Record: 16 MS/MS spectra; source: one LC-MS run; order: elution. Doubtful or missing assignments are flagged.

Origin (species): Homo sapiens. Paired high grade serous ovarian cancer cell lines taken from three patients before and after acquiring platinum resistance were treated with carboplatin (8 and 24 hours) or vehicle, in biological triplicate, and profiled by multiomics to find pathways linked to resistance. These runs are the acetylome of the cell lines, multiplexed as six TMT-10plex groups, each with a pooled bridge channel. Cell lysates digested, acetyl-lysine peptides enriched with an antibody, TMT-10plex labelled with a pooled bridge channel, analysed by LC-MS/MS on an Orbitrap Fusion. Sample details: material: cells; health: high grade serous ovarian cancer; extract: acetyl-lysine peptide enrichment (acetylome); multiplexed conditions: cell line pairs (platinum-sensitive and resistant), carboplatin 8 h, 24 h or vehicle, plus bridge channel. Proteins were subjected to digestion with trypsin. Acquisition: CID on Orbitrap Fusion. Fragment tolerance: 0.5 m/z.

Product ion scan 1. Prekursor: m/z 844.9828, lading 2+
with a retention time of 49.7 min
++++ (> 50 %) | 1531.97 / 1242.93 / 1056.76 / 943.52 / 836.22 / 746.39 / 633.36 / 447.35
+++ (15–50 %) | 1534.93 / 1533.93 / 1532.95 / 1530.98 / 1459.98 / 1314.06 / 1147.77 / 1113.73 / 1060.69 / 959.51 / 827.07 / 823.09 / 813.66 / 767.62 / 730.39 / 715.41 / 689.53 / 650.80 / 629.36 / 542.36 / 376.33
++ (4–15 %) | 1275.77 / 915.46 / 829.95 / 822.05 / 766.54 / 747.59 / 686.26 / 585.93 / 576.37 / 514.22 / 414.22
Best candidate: (+229.16)-PSQSTNVLGEAK(+229.16)
Est. probability: 0.99
Annotation: 836.22 prec-H2O++ | 633.36 y4+ | 447.35 y2+ | 746.39 y5+ | 1056.76 b8+ | 943.52 b7+ | 1147.77 y9+ | 376.33 y1+ | 629.36 b4+ | 542.36 b3+ | 959.51 y7+ | 1060.69 y8+ | 730.39 b5+ | 1113.73 b9+ | 414.22 b2+ | 576.37 y3+ | 514.22 a3+ | 1275.77 y10+

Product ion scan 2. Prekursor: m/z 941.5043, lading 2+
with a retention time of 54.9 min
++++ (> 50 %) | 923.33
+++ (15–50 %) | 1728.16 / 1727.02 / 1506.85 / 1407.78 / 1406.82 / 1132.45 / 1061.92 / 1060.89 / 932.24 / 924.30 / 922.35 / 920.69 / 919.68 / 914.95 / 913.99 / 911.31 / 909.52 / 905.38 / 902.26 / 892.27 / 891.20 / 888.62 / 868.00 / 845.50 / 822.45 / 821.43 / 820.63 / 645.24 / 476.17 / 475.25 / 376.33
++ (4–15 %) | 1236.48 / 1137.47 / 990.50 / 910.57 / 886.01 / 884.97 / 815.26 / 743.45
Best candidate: (+229.16)-MDETDASSAVK(+42.01)VK(+229.16) as its M+1 isotope
Est. probability: 0.99
Annotation: 821.43 b5+ | 476.17 b2+ | 1406.82 b11+ | 822.45 b5+ M+1 | 645.24 y3+ | 892.27 b6+ | 475.25 y2+ | 1407.78 b11+ M+1 | 932.24 prec-H2O++ | 376.33 y1+ | 815.26 y5+ | 1236.48 b10+ | 1137.47 b9+

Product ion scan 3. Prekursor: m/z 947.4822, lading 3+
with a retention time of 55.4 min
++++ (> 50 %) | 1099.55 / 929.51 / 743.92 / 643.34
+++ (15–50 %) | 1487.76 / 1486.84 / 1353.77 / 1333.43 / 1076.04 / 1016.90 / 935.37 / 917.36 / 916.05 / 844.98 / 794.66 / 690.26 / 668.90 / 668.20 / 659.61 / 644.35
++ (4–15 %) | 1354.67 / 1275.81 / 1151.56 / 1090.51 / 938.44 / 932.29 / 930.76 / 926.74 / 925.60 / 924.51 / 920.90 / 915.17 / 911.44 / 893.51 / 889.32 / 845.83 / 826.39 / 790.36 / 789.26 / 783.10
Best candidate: (+229.16)-STPQPPSGK(+42.01)TTPNSGDVQVTEDAVR as its M+1 isotope
Est. probability: 0.99
Annotation: 643.34 b4+ | 743.92 y14++ | 917.36 y8+ | 1076.04 b19++ | 690.26 y6+ | 1353.77 b11+ | 1486.84 y14+ | 644.35 b4+ M+1 | 1487.76 y14+ M+1 | 794.66 y15++ | 1333.43 b24++ | 844.98 y16++ | 789.26 y7+ | 1354.67 b11+ M+1 | 1151.56 b9+ | 826.39 b14++ | 783.10 b13++ | 924.51 b7+

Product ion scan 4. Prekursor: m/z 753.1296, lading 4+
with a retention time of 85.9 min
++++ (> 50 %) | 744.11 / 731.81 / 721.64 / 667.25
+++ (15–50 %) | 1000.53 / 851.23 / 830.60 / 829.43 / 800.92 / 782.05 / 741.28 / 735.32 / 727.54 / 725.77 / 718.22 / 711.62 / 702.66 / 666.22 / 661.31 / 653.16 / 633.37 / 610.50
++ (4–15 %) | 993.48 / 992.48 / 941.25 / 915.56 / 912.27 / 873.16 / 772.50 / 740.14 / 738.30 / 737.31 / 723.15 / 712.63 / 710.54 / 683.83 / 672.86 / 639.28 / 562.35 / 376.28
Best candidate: (+229.16)-HVNIDHLHVGWYQSTYYGSFVTR as its M+1 isotope
Est. probability: 0.15
Lower-ranked matches: (+229.16)-AFC(+57.02)HLGSFQRHMIMHSGDGPHK(+229.16) as its M+1 isotope (confidence 0.15); (+229.16)-HVN(+0.98)IDHLHVGWYQSTYYGSFVTR (confidence 0.10); another sequence or form (confidence 0.60)
Annotation under the best match: 829.43 y7+ | 610.50 b13+++ | 727.54 b16+++ or y12-H2O++ | 782.05 b17+++ | 666.22 y6+ | 830.60 y7+ M+1 | 800.92 b18+++ | 851.23 b12++ | 562.35 b3-H2O+ | 992.48 y8+

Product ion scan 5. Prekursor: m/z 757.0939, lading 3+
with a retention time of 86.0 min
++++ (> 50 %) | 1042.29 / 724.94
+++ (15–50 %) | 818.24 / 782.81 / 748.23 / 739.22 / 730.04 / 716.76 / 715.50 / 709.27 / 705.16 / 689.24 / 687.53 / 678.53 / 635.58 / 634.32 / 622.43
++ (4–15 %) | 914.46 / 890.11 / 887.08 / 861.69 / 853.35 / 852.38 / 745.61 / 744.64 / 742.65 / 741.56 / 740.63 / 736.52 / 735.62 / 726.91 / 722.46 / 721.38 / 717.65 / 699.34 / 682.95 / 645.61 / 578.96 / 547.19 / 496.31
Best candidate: (+229.16)-RTHAAYNLLFFASGGGK(+229.16) as its M+1 isotope
Est. probability: 0.80
Lower-ranked matches: another sequence or form (confidence 0.20)
Annotation: 709.27 b10++ | 818.24 b12++ | 635.58 b9++ | 782.81 b11++ | 634.32 y5+ | 861.69 b13++ | 547.19 y4+ | 578.96 b8++ | 852.38 y7+ | 890.11 b14++

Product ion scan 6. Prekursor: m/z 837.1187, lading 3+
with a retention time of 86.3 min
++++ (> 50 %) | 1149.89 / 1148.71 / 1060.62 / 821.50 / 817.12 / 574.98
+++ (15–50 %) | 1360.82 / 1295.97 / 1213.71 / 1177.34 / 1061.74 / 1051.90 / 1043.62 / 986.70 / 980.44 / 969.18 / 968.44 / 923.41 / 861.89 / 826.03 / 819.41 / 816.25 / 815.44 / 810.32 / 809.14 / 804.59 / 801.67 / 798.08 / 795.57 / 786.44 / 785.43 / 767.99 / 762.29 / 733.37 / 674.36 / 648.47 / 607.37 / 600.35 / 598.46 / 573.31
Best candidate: (+229.16)-LDDTPSGAGK(+42.01)FPAGHSVIQLAR as its M+1 isotope
Est. probability: 0.99
Annotation: 1148.71 y11+ | 574.98 y11++ | 1149.89 y11+ M+1 | 648.47 y12++ | 573.31 b3+ | 786.44 y7+ | 1360.82 b11+ | 968.44 y19++ or b8-H2O+ | 674.36 b4+ | 1213.71 b10+ | 826.03 y16++ | 1051.90 y10+ | 762.29 y14++ | 1295.97 y12+ | 600.35 y5+ | 980.44 y9+ | 986.70 b8+ | 733.37 y13++ | 1043.62 b9+ | 923.41 y8+ | 607.37 b10++ | 861.89 b15++

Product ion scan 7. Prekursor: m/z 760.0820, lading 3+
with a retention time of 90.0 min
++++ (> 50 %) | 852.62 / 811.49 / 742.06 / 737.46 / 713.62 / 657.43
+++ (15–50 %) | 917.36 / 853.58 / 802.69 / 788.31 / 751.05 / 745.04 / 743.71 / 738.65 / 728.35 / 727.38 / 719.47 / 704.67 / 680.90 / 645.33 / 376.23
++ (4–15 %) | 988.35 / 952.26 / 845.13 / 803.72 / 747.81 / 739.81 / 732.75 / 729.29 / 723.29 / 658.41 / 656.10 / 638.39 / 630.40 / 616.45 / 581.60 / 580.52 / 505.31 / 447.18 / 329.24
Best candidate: (+229.16)-LLAEPVPGIK(+42.01)AEPDESNAR as its M+1 isotope
Est. probability: 0.80
Lower-ranked matches: another sequence or form (confidence 0.20)
Annotation: 713.62 y13++ | 811.49 y15++ | 852.62 b6+ | 680.90 b11++ | 788.31 y7+ | 645.33 b10++ | 853.58 b6+ M+1 | 917.36 y8+ | 638.39 b4-H2O+ | 988.35 y9+ | 447.18 y4+

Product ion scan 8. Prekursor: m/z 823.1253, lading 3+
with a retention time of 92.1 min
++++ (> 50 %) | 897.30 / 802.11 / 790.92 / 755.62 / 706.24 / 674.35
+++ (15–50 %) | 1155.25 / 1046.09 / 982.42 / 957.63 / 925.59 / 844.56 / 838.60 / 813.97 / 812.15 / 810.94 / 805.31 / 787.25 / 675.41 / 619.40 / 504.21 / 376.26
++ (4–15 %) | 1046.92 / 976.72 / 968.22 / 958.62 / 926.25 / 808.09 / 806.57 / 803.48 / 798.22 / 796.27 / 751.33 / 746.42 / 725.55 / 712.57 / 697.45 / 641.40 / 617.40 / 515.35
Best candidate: (+229.16)-WVPQMGDHTEVLK(+42.01)GIQK(+229.16) as its M+1 isotope
Est. probability: 0.99
Annotation: 897.30 b13++ | 674.35 y4+ | 755.62 b11++ | 706.24 b10++ | 982.42 b15++ | 812.15 b12++ | 844.56 y5+ | 925.59 b14++ | 675.41 y4+ M+1 | 504.21 y2+ | 957.63 y6+ | 376.26 y1+ | 1046.09 b16++ | 712.57 y10++ | 515.35 b2+ | 617.40 y3+ | 976.72 y15++ | 641.40 b9++ | 958.62 y6+ M+1 | 746.42 b11-H2O++

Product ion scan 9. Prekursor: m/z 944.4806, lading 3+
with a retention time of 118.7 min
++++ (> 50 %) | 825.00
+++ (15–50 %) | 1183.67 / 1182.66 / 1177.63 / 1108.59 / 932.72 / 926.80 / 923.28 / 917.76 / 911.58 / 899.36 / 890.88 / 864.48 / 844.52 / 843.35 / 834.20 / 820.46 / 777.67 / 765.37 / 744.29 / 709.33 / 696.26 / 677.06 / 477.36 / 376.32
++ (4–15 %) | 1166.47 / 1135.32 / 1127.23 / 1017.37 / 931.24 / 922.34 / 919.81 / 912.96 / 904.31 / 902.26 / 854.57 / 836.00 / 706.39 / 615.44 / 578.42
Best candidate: (+229.16)-GPDEEGVHEINFLFYYESVK(+229.16) as its M+1 isotope
Est. probability: 0.40
Lower-ranked matches: (+229.16)-GPDEEGVHEIN(+0.98)FLFYYESVK(+229.16) (confidence 0.15); another sequence or form (confidence 0.45)
Annotation under the best match: 825.00 b13-H2O++ | 834.20 b13++ | 777.67 b12++ | 890.88 y12++ | 376.32 y1+ | 854.57 y5+ | 1017.37 y6+ | 1135.32 b17++ | 1166.47 y17++

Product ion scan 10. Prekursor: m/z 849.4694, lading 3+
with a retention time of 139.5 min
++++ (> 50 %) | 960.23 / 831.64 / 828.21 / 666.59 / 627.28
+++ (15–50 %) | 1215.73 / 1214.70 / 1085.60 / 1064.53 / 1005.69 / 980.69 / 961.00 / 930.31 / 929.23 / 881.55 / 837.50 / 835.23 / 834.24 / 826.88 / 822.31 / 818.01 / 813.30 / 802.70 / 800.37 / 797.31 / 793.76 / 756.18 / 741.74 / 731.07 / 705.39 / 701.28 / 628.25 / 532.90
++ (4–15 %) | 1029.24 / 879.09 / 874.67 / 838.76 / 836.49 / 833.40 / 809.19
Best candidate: (+229.16)-MGLVDQLVEPLGPGLK(+42.01)PPEER as its M+1 isotope
Est. probability: 0.85
Lower-ranked matches: another sequence or form (confidence 0.15)
Annotation: 627.28 y5+ | 960.23 b16++ | 666.59 y12++ | 1214.70 b9+ | 1085.60 b8+ | 628.25 y5+ M+1 | 1215.73 b9+ M+1 | 532.90 y9++ | 797.31 y6+ | 1064.53 y9+ | 731.07 y13++ | 741.74 b12++

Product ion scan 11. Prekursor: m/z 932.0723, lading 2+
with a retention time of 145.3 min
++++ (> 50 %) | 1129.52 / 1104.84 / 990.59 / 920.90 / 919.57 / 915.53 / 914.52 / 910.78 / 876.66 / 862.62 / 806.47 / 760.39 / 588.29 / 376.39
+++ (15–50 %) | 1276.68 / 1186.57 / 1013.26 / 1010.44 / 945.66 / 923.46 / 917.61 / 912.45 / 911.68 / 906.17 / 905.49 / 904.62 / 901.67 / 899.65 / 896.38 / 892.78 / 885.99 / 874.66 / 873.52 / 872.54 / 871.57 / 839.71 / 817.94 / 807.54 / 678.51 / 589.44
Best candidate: (+229.16)-TSFIGAIAIGDLVK(+229.16)
Est. probability: 0.99
Annotation: 919.57 b7+ | 990.59 b8+ | 760.39 y5+ | 588.29 y3+ | 376.39 y1+ | 806.47 b6+ | 873.52 y6+ | 678.51 b4+ | 923.46 prec-H2O++

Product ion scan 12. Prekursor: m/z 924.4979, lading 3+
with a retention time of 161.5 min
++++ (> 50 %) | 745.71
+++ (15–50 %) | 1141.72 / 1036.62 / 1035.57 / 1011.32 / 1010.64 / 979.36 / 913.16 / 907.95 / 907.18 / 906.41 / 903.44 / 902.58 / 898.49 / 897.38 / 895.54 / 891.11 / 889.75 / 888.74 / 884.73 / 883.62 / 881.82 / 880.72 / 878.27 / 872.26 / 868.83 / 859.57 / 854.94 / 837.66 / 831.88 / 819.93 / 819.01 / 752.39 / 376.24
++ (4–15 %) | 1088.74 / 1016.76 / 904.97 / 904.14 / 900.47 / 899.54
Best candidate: (+229.16)-VEGTEPTTAFNLFVGNLNFN(+0.98)K(+229.16)
Est. probability: 0.25
Lower-ranked matches: (+229.16)-VEGTEPTTAFNLFVGNLN(+0.98)FNK(+229.16) (confidence 0.25); (+229.16)-VEGTEPTTAFNLFVGNLNFNK(+229.16) as its M+1 isotope (confidence 0.10); another sequence or form (confidence 0.40)
Annotation under the best match: 745.71 b12++ | 868.83 b14++ | 1010.64 b17++ | 1036.62 y7+ | 819.01 b13++ | 897.38 b15++ | 752.39 y4+ | 859.57 b14-H2O++ | 376.24 y1+

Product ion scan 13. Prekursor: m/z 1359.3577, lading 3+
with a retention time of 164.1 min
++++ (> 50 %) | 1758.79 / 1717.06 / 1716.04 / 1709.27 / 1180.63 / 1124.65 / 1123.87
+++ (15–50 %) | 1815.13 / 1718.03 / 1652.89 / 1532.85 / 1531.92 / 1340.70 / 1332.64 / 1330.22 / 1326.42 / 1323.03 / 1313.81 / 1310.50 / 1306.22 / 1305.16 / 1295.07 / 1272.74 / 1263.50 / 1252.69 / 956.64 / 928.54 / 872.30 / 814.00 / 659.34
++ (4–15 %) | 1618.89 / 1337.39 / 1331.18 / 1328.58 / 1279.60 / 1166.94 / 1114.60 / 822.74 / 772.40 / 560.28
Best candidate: (+229.16)-VMDMLHSMGPDTVVITSSDLPSPQGSNYLIVLGSQR as its M+2 isotope
Est. probability: 0.80
Lower-ranked matches: another sequence or form (confidence 0.20)
Annotation: 1717.06 y16+ M+1 | 1123.87 b19++ or y32+++ | 1716.04 y16+ | 872.30 b14++ | 928.54 b15++ | 659.34 y6+ | 1531.92 y14+ | 1532.85 y14+ M+1 | 1263.50 b22-H2O++ | 956.64 b6+ | 1328.58 b10+ | 560.28 y5+ | 1618.89 y15+ | 1114.60 b19-H2O++ | 822.74 b13++ | 772.40 y7+ | 1166.94 y22++

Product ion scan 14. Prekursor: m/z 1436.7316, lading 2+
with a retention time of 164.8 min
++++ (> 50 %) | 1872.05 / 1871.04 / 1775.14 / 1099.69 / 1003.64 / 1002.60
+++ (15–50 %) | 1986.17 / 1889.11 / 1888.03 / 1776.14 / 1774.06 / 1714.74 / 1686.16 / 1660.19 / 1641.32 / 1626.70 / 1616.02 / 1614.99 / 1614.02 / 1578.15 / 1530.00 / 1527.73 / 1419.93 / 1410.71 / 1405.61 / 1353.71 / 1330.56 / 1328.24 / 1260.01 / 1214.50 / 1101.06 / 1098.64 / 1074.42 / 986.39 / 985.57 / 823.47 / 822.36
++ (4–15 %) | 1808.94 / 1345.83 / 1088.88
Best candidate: (+229.16)-ATGATQQDANASSLLDIYSFWLNR as its M+1 isotope
Est. probability: 0.65
Lower-ranked matches: (+229.16)-ATGATQQDANASSLLDIYSFWLN(+0.98)R (confidence 0.15); another sequence or form (confidence 0.20)
Annotation under the best match: 1002.60 b8+ | 1098.64 y8+ | 985.57 y7+ | 1614.02 y13+ | 1774.06 b16+ | 1614.99 y13+ M+1 | 986.39 y7+ M+1 | 822.36 y6+ | 1345.83 b12+

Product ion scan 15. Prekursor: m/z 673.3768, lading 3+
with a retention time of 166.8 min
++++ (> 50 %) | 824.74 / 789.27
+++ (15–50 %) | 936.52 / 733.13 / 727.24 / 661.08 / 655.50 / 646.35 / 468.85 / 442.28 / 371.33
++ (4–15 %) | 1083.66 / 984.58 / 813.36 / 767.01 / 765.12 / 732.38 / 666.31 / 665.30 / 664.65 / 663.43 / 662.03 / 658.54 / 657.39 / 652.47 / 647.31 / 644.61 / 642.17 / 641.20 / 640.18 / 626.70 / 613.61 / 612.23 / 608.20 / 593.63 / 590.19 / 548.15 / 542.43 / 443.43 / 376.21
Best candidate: (+229.16)-PSIIFFDEIDGLAPVR
Est. probability: 0.90
Annotation: 824.74 b13++ | 789.27 b12++ | 442.28 y4+ | 371.33 y3+ | 646.35 b9++ | 727.24 y7+ | 612.23 y6+ | 732.38 b11++ | 590.19 b8++ | 443.43 y4+ M+1 | 640.18 b4+

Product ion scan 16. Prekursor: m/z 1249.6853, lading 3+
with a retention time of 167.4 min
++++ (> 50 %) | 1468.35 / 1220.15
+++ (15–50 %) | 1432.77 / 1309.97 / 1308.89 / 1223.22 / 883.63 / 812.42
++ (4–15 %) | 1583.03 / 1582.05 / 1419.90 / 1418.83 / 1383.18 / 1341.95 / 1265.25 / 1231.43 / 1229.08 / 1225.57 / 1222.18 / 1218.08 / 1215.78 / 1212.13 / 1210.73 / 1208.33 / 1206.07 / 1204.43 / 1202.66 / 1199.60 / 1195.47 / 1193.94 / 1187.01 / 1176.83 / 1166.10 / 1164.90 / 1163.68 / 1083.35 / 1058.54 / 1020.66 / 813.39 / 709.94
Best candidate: (+229.16)-LLHIN(+0.98)ATALLEYPEYSGPLLPASAVAPGPSALDR
Est. probability: 0.60
Lower-ranked matches: (+229.16)-LLHINATALLEYPEYSGPLLPASAVAPGPSALDR as its M+1 isotope (confidence 0.30)
Annotation under the best match: 1220.15 b20++ | 1468.35 b26++ | 1308.89 y14+ | 812.42 y8+ | 1432.77 b25++ | 883.63 y9+ | 1309.97 y14+ M+1 | 1163.68 b19++ | 1083.35 y22++ | 813.39 y8+ M+1 | 1058.54 b17++ | 1229.08 y24++